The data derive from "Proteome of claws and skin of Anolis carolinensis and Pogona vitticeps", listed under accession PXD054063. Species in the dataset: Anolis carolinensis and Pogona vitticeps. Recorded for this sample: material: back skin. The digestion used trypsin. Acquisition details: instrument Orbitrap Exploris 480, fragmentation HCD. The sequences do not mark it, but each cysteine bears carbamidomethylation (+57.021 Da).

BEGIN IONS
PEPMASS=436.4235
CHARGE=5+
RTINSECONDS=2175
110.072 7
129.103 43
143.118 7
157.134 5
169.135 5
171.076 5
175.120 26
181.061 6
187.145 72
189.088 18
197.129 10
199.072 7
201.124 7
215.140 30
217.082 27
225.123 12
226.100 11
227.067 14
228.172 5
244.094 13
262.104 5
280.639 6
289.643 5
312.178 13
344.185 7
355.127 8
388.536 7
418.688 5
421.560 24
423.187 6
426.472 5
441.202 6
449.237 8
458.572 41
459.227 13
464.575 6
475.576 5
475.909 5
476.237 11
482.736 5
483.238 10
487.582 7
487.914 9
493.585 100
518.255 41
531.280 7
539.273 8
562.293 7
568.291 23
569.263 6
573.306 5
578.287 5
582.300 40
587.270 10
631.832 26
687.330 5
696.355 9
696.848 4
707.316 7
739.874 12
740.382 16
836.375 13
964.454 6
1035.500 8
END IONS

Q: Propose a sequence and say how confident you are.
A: {"TLEDQLSEVKAKEEEHHR": "high"}

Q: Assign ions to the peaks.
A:
imm(H)	110.072
y1	175.120
a2	187.145
int. SE-CO	189.088
b2-H2O	197.129
int. SE-H2O	199.072
int. LS	201.124
b2	215.140
int. SE	217.082
y3 2+	225.123
int. VK	228.172
int. DQ	244.094
y4-H2O 2+	280.639
y4 2+	289.643
y2	312.178
b3	344.185
y9 3+	388.536
y6 2+	418.688
y10 3+	421.560
b4-H2O	441.202
y3	449.237
y11 3+	464.575
y7 2+	482.736
y12 3+	493.585
y8 2+	518.255
y13 3+	531.280
b5-H2O	569.263
y4	578.287
y9 2+	582.300
b5	587.270
y10 2+	631.832
y11 2+	696.355
y5	707.316
y12 2+	739.874
y12 2+ isotope	740.382
y6	836.375
y7	964.454
y8	1035.500

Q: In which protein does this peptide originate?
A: Myosin-4 (LOC110075082, A0ABM5FM99, Pogona vitticeps), residues 1252 to 1269 (shared; other genes: 1).

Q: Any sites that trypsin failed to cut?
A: Cleavage did not occur after K10 and K12; the total is 2.